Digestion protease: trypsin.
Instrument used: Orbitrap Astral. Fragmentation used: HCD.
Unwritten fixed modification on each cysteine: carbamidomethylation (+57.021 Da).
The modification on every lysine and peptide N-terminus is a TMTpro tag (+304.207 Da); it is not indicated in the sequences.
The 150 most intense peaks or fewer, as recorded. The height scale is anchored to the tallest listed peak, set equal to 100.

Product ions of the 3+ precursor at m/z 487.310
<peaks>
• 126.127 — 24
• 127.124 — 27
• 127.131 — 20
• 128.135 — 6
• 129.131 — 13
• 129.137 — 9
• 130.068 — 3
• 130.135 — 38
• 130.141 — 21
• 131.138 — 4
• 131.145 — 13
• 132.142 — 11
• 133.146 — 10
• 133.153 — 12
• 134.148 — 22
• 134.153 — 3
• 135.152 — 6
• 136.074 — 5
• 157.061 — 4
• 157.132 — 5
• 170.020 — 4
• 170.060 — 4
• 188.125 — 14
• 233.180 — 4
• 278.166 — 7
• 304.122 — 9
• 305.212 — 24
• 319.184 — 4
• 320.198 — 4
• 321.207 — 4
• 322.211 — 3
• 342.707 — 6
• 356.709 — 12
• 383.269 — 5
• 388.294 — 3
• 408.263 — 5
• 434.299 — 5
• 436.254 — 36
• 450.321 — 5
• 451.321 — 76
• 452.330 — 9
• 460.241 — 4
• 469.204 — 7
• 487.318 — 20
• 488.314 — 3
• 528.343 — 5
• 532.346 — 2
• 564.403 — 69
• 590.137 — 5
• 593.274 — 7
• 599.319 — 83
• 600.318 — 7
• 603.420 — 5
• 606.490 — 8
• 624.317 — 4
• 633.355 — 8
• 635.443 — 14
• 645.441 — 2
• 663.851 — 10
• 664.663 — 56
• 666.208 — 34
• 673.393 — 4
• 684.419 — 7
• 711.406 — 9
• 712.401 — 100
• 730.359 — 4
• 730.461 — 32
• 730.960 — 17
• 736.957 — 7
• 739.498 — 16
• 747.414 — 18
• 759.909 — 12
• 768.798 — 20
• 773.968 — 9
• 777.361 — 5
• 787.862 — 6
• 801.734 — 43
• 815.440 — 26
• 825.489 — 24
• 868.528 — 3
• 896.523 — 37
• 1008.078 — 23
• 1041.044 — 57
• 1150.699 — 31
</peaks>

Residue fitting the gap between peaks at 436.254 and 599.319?
With a residue mass of 163.063, tyrosine (Y) matches the gap of 163.065.

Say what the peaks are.
y_1 = 451.32, y_2 = 564.40, y_3 = 635.44, b_1 = 436.25, b_2 = 599.32, b_3 = 712.40, b_4 = 825.49, b_5 = 896.52, y_1-17 = 434.30, a_1 = 408.26, a_3 = 684.42, a_5 = 868.53, prec^2 = 730.46, imm Y = 136.07, whole tag = 305.21, reporter = 126.13, reporter = 127.12, reporter = 127.13, reporter = 128.14, reporter = 129.13, reporter = 129.14, reporter = 130.14, reporter = 130.14, reporter = 131.14, reporter = 131.15, reporter = 132.14, reporter = 133.15, reporter = 133.15, reporter = 134.15, reporter = 134.15, reporter = 135.15, b_2 M+1 = 600.32, prec^2 M+1 = 730.96

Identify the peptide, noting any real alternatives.
MYLLALK
Assignment confidence: 99%